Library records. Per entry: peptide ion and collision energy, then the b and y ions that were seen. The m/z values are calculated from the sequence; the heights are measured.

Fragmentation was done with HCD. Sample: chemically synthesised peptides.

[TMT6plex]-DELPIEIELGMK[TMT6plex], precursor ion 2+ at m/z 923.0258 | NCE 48
#1 345.197:91 (b1+)
#2 376.276:19 (y1+)
#3 474.240:100 (b2+)
#4 507.316:6 (y2+)
#5 564.338:11 (y3+)
#6 587.324:29 (b3+)
#7 677.422:6 (y4+)
#8 684.377:7 (b4+)
#9 797.461:4 (b5+)
#10 806.464:2 (y5+)
#11 919.548:1 (y6+)
#12 926.503:5 (b6+)

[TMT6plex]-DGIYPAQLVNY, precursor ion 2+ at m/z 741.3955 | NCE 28
#1 182.081:4 (y1+)
#2 296.124:34 (y2+)
#3 345.197:2 (b1+)
#4 395.193:6 (y3+)
#5 508.277:2 (y4+)
#6 515.303:14 (b3+)
#7 678.366:100 (b4+)
#8 804.425:5 (y7+)
#9 846.456:22 (b6+)
#10 974.514:68 (b7+)
#11 1087.599:34 (b8+)
#12 1186.667:31 (b9+)

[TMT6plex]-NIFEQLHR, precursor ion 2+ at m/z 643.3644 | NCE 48
#1 175.119:100 (y1+)
#2 312.178:13 (y2+)
#3 344.213:86 (b1+)
#4 425.262:5 (y3+)
#5 457.297:60 (b2+)
#6 553.320:10 (y4+)
#7 604.366:33 (b3+)
#8 733.408:34 (b4+)
#9 829.432:4 (y6+)
#10 861.467:13 (b5+)

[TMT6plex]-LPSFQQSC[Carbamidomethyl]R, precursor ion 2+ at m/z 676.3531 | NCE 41
#1 175.119:32 (y1+)
#2 335.150:9 (y2+)
#3 343.254:71 (b1+)
#4 422.182:11 (y3+)
#5 440.307:4 (b2+)
#6 527.339:27 (b3+)
#7 550.240:9 (y4+)
#8 674.407:16 (b4+)
#9 678.299:7 (y5+)
#10 802.466:12 (b5+)
#11 825.367:11 (y6+)
#12 912.399:16 (y7+)
#13 930.525:3 (b6+)
#14 1009.452:100 (y8+)
#15 1017.557:1 (b7+)

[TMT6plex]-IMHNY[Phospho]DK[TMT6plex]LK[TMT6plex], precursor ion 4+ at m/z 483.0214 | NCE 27
#1 306.180:55 (b3++)
#2 343.254:12 (b1+)
#3 363.202:61 (b4++)
#4 376.276:28 (y1+)
#5 423.812:64 (y3++)
#6 440.244:100 (y6+++)
#7 474.295:76 (b2+)
#8 480.909:21 (b7+++)
#9 481.326:100 (y4++)
#10 484.717:46 (b5++)
#11 485.930:24 (y7+++)
#12 489.360:17 (y2+)
#13 518.603:19 (b8+++)
#14 529.610:8 (y8+++)
#15 542.230:29 (b6++)
#16 602.841:69 (y5++)
#17 611.354:64 (b3+)
#18 659.862:93 (y6++)

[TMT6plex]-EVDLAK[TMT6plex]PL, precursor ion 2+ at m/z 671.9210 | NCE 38
#1 229.155:9 (y2+)
#2 359.213:30 (b1+)
#3 458.281:21 (b2+)
#4 557.847:100 (b6++)
#5 573.308:67 (b3+)
#6 586.413:12 (y3+)
#7 606.374:12 (b7++)
#8 657.450:15 (y4+)
#9 686.392:21 (b4+)
#10 757.429:27 (b5+)
#11 770.534:24 (y5+)
#12 885.561:12 (y6+)
#13 984.629:9 (y7+)
#14 1114.687:3 (b6+)

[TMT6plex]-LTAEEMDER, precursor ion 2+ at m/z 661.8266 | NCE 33
#1 175.119:19 (y1+)
#2 304.162:100 (y2+)
#3 343.254:12 (b1+)
#4 444.302:6 (b2+)
#5 515.339:6 (b3+)
#6 550.229:4 (y4+)
#7 644.382:11 (b4+)
#8 679.272:4 (y5+)
#9 773.424:16 (b5+)
#10 808.314:2 (y6+)
#11 879.351:3 (y7+)
#12 904.465:7 (b6+)
#13 980.399:14 (y8+)
#14 1019.492:63 (b7+)
#15 1148.534:6 (b8+)

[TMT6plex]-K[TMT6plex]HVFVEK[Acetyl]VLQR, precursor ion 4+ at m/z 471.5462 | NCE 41
#1 175.119:29 (y1+)
#2 303.178:25 (y2+)
#3 362.747:100 (b2++)
#4 412.281:76 (b3++)
#5 416.262:65 (y3+)
#6 485.816:88 (b4++)
#7 515.330:41 (y4+)
#8 535.350:34 (b5++)
#9 599.871:24 (b6++)
#10 685.436:26 (y5+)
#11 814.478:17 (y6+)